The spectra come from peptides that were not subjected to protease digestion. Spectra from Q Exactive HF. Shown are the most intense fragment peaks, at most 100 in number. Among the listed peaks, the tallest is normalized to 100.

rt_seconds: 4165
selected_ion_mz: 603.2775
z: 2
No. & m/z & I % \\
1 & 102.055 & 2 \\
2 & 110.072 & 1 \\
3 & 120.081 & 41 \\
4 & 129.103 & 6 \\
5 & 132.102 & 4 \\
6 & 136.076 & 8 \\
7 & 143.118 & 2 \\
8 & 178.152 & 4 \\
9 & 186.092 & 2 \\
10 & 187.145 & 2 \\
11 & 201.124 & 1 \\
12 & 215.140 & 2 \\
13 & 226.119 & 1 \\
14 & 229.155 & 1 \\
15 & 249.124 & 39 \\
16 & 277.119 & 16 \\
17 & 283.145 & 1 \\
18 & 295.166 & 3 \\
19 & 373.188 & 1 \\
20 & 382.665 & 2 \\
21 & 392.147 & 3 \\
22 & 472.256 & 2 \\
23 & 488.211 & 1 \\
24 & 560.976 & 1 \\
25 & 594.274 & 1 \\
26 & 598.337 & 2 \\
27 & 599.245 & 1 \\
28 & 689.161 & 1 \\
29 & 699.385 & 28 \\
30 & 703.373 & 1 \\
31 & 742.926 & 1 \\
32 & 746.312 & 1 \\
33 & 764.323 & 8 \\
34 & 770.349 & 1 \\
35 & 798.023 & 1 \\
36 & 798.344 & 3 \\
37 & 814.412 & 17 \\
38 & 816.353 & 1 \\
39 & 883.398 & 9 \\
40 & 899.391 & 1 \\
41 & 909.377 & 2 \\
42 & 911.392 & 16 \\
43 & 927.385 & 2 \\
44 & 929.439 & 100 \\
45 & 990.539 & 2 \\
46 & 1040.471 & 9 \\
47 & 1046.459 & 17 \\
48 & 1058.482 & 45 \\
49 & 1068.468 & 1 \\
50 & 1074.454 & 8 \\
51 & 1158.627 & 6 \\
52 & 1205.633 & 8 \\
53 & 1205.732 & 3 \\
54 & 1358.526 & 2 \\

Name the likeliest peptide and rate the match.
1. FEDDTRFYL [secure, 99%]

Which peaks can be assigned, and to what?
[(102.055, "immonium E"), (120.081, "immonium F"), (132.102, "y_1"), (136.076, "immonium Y"), (249.124, "a_2"), (277.119, "b_2"), (295.166, "y_2"), (382.665, "b_6++"), (392.147, "b_3"), (488.211, "internal DDTR"), (594.274, "parent-H2O++"), (598.337, "y_4"), (699.385, "y_5"), (746.312, "b_6-H2O"), (764.323, "b_6"), (814.412, "y_6"), (883.398, "a_7"), (911.392, "b_7"), (929.439, "y_7"), (1040.471, "y_8-H2O"), (1046.459, "a_8"), (1058.482, "y_8"), (1074.454, "b_8")]

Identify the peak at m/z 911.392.
The signal at m/z 911.392 corresponds to b_7, namely the first 7 residues (FEDDTRF), charge 1+.

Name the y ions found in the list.
y1, y2, y4, y5, y6, y7 and y8.

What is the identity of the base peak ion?
That peak, m/z 929.439, is y_7: the last 7 residues (DDTRFYL), charge 1+.

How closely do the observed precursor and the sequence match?
Calculated m/z: 603.2773; error: +0.3 ppm.